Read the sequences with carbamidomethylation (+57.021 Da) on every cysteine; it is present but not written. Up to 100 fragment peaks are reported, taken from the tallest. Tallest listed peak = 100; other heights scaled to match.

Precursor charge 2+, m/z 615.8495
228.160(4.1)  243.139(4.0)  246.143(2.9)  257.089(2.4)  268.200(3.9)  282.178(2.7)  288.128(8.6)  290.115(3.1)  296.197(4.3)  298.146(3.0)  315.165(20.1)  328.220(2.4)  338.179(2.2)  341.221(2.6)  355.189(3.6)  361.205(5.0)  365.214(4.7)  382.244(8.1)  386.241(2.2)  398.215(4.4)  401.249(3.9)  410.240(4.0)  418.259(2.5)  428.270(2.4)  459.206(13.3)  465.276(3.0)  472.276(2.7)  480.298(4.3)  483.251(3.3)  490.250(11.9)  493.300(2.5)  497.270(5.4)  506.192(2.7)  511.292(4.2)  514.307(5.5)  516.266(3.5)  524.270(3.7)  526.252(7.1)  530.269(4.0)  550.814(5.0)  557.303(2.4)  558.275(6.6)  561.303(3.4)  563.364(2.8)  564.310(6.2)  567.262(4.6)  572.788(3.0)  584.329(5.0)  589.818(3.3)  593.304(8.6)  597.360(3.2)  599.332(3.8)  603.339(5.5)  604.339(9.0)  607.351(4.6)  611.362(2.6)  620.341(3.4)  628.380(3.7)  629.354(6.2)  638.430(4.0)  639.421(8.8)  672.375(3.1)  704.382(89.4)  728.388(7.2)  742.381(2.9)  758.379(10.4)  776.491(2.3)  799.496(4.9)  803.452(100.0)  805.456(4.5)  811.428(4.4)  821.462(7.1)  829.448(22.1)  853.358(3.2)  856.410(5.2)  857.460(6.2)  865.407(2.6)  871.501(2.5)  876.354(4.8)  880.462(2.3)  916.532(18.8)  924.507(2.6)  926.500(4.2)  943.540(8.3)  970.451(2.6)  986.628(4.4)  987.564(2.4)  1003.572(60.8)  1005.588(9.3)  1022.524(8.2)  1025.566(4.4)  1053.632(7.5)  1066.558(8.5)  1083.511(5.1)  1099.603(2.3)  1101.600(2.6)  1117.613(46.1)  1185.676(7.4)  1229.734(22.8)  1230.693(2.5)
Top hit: INSLVTIEDVK
Est. probability: 0.99
Modified residues: none; Elemental formula: C54H95N13O19; Theoretical neutral mass: 1229.6867 Da; Explained intensity: 48%; Measured neutral mass: 1229.684 Da
Labelled peaks: 315.165 b3 | 361.205 y3 | 410.240 b4-H2O | 459.206 int. TIED | 490.250 y4 | 603.339 y5 | 704.382 y6 | 803.452 y7 | 916.532 y8 | 1003.572 y9 | 1066.558 b10-H2O | 1099.603 y10-H2O | 1117.613 y10 | 1230.693 prec

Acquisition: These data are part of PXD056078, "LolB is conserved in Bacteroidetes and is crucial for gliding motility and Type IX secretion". The sample under study is from Flavobacterium johnsoniae. Digestion protease: trypsin. The experiment used timsTOF Pro as its mass spectrometer.